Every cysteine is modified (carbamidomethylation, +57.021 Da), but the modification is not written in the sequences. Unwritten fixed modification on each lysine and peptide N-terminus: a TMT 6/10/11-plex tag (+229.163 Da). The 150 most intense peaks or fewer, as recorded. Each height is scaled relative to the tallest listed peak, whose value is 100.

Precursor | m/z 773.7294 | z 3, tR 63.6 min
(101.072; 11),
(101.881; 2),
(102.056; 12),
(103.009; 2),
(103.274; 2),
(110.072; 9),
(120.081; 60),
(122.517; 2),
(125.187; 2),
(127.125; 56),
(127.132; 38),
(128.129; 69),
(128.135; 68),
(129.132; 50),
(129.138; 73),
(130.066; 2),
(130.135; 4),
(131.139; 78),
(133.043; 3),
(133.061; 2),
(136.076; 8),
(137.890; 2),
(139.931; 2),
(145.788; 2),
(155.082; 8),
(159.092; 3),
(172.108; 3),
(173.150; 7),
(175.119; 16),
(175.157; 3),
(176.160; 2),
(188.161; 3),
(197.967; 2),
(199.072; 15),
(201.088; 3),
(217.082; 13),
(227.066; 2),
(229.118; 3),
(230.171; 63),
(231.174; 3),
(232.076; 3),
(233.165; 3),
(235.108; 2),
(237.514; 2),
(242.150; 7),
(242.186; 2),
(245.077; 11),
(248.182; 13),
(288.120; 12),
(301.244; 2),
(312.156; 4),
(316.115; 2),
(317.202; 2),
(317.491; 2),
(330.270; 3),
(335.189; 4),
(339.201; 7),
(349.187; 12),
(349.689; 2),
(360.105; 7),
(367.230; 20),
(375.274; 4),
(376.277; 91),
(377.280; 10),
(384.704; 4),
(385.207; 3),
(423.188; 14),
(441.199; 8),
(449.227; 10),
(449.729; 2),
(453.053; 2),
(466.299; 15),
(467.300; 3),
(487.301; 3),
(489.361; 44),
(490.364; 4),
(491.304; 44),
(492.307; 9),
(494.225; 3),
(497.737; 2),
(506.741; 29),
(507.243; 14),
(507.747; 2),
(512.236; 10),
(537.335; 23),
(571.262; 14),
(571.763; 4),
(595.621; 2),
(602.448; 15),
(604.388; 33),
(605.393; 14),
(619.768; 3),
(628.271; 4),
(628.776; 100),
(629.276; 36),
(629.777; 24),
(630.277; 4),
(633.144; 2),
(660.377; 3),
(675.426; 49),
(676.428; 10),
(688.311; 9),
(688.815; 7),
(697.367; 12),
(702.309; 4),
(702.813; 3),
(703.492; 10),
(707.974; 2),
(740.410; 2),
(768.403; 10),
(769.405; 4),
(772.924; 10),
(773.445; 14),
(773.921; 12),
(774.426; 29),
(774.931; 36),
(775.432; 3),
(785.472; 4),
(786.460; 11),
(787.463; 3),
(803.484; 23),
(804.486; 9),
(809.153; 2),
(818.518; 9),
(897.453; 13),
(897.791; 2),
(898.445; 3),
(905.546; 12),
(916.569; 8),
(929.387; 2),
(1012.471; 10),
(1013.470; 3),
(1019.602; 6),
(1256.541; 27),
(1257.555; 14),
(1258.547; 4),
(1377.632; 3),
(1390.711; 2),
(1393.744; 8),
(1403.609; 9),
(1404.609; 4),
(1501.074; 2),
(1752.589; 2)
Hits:
#1 HVACAEDEDFIQALDK | very high, 99%
Error: +2.0 ppm; Share of listed intensity explained: 75%; Backbone bonds with an ion: 15 of 15; Taxon: Oreochromis niloticus
Peak labels:
| m/z | ion |
|---|---|
| 376.277 | y1 |
| 491.304 | y2 |
| 604.388 | y3 |
| 675.426 | y4 |
| 803.484 | y5 |
| 916.569 | y6 |
| 367.230 | b1 |
| 466.299 | b2 |
| 537.335 | b3 |
| 697.367 | b4 |
| 349.187 | b4(2+) |
| 768.403 | b5 |
| 384.704 | b5(2+) |
| 897.453 | b6 |
| 449.227 | b6(2+) |
| 1012.471 | b7 |
| 506.741 | b7(2+) |
| 571.262 | b8(2+) |
| 1256.541 | b9 |
| 628.776 | b9(2+) |
| 1403.609 | b10 |
| 702.309 | b10(2+) |
| 785.472 | y5-H2O |
| 786.460 | y5-NH3 |
| 497.737 | b7-H2O(2+) |
| 619.768 | b9-H2O(2+) |
| 740.410 | a5 |
| 201.088 | int(AE) |
| 217.082 | int(ED-CO) |
| 227.066 | int(ED-H2O) |
| 229.118 | int(LD) |
| 232.076 | int(AC) |
| 242.150 | int(IQ) |
| 245.077 | int(ED) |
| 316.115 | int(AED) |
| 360.105 | int(DED) |
| 101.072 | imm. Q |
| 102.056 | imm. E |
| 110.072 | imm. H |
| 120.081 | imm. F |
| 133.043 | imm. C(cam) |
| 230.171 | intact tag |
| 127.125 | reporter |
| 127.132 | reporter |
| 128.129 | reporter |
| 128.135 | reporter |
| 129.132 | reporter |
| 129.138 | reporter |
| 130.135 | reporter |
| 131.139 | reporter |
| 231.174 | intact tag iso1 |
| 349.689 | b4(2+) iso1 |
| 377.280 | y1 iso1 |
| 385.207 | b5(2+) iso1 |
| 449.729 | b6(2+) iso1 |
| 467.300 | b2 iso1 |
| 492.307 | y2 iso1 |
| 507.243 | b7(2+) iso1 |
| 507.747 | b7(2+) iso2 |
| 571.763 | b8(2+) iso1 |
| 605.393 | y3 iso1 |
| 629.276 | b9(2+) iso1 |
| 629.777 | b9(2+) iso2 |
| 630.277 | b9(2+) iso3 |
| 676.428 | y4 iso1 |
| 702.813 | b10(2+) iso1 |
| 769.405 | b5 iso1 |
| 787.463 | y5-NH3 iso1 |
| 804.486 | y5 iso1 |
| 1013.470 | b7 iso1 |
| 1404.609 | b10 iso1 |

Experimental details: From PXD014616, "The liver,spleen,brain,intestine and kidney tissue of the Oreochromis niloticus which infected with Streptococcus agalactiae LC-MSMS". Sample: Oreochromis niloticus niloticus. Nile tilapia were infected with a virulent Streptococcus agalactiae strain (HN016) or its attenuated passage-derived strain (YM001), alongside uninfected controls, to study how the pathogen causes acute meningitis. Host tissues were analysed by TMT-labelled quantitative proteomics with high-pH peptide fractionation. Digestion protease: trypsin. Tandem mass spectra were obtained on Q Exactive by means of HCD fragmentation.